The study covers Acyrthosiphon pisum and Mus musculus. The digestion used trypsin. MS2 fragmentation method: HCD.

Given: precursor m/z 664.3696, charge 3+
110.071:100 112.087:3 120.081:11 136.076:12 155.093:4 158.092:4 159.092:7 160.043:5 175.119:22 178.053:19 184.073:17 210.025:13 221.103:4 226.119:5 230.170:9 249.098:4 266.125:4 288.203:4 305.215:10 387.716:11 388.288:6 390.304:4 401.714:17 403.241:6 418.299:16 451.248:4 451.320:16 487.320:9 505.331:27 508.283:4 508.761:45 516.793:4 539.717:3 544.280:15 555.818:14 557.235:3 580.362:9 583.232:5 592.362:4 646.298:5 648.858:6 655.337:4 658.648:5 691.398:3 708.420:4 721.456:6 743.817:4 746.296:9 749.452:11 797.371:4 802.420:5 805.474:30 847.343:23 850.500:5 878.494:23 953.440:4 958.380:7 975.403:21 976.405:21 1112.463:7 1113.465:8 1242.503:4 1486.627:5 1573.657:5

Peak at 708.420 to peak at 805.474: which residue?
The step is 97.054; proline (P) has residue mass 97.053 and matches it.

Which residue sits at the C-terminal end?
Lysine, written K.

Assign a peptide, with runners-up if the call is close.
(tmtpro)-LSC(cam)HVDAVPQEK(tmtpro), 99%

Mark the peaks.
- y1, 451.320
- y2, 580.362
- y3, 708.420
- y4, 805.474
- y4(2+), 403.241
- b1, 418.299
- b2, 505.331
- b4, 802.420
- b4(2+), 401.714
- b5(2+), 451.248
- b6(2+), 508.761
- b7(2+), 544.280
- y3-NH3, 691.398
- b2-H2O, 487.320
- a1, 390.304
- PQ internal, 226.119
- immonium H, 110.071
- cleaved tag, 305.215

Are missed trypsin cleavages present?
None.

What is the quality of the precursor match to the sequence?
A theoretical m/z of 664.3674 puts the error at +3.4 ppm.

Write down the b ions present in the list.
b1, b2, b4, b5, b6 and b7.

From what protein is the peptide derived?
MAM domain-containing glycosylphosphatidylinositol anchor protein 1 (Mdga1, Q0PMG2, Mus musculus), residues 355 to 366.